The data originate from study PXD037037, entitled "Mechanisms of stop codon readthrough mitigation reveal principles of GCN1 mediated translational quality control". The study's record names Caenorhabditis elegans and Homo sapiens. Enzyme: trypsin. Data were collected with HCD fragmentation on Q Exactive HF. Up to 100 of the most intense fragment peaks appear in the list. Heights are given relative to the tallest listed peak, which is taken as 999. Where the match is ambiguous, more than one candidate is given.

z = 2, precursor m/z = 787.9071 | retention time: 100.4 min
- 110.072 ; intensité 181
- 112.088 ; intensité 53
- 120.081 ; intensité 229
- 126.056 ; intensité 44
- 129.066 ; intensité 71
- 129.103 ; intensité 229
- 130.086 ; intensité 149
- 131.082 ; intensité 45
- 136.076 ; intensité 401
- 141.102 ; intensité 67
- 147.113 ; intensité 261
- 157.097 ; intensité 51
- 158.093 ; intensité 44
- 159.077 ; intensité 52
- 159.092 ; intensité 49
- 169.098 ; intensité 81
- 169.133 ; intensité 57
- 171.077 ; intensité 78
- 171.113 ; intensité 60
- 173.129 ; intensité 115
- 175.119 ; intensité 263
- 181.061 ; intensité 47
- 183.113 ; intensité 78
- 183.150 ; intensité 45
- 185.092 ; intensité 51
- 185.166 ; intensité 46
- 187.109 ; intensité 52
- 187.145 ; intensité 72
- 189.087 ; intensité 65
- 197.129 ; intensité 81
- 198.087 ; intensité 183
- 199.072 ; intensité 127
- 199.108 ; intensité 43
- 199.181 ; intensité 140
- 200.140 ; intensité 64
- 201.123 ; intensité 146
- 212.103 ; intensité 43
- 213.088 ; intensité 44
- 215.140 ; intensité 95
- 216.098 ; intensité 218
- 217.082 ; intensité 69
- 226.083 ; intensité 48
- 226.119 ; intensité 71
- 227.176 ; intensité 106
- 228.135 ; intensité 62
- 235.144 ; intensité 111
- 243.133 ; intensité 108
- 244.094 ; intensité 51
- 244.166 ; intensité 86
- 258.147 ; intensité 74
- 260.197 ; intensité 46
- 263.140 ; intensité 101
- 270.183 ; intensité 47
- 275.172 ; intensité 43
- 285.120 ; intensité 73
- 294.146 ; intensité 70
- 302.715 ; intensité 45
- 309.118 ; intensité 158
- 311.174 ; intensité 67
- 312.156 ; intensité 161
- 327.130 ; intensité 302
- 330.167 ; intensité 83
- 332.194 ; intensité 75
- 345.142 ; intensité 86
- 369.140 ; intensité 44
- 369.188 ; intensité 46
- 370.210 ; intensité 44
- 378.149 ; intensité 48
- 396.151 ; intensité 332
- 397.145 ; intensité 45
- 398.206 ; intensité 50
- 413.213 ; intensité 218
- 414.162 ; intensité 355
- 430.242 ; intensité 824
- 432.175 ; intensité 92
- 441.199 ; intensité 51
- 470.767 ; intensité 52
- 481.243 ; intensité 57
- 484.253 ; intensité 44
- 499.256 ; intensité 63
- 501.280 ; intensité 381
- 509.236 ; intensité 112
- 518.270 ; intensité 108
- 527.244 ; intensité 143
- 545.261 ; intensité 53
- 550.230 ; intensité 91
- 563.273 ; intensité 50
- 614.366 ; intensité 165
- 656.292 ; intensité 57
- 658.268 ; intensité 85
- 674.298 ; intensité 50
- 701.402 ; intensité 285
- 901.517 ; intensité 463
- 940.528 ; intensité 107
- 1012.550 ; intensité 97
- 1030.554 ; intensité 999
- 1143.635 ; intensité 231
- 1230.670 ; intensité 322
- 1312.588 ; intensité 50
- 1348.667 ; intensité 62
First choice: ESQSIELSSLAPGTR [99%]
Modifications: none | Molecular formula: C65H111N19O26 | Monoisotopic mass: 1573.7948 Da | Matched intensity: 58% | Residues whose order the peaks leave open: E1-S2, L7-S8, P12-T14
What each peak is: 112.09 -> imm(R-NH3), 131.08 -> internal-GT-CO, 141.10 -> internal-AP-CO, 158.09 -> y1-NH3, 159.08 -> internal-GT, 169.10 -> internal-AP, 173.13 -> internal-SI-CO, 175.12 -> y1, 183.11 -> internal-SI-H2O, 189.09 -> a2, 198.09 -> internal-SQ-H2O, 199.07 -> b2-H2O, 201.12 -> internal-SI, 215.14 -> internal-IE-CO, 216.10 -> internal-SQ, 217.08 -> b2, 226.12 -> internal-APG, 243.13 -> internal-IE, 312.16 -> internal-SIE-H2O, 327.13 -> b3-H2O, 330.17 -> internal-SIE, 345.14 -> b3, 413.21 -> y4-NH3, 414.16 -> b4-H2O, 430.24 -> y4, 432.18 -> b4, 484.25 -> y5-NH3, 501.28 -> y5, 527.24 -> b5-H2O, 545.26 -> b5, 614.37 -> y6, 656.29 -> b6-H2O, 674.30 -> b6, 701.40 -> y7, 901.52 -> y9, 1012.55 -> y10-H2O, 1030.55 -> y10, 1143.64 -> y11, 1230.67 -> y12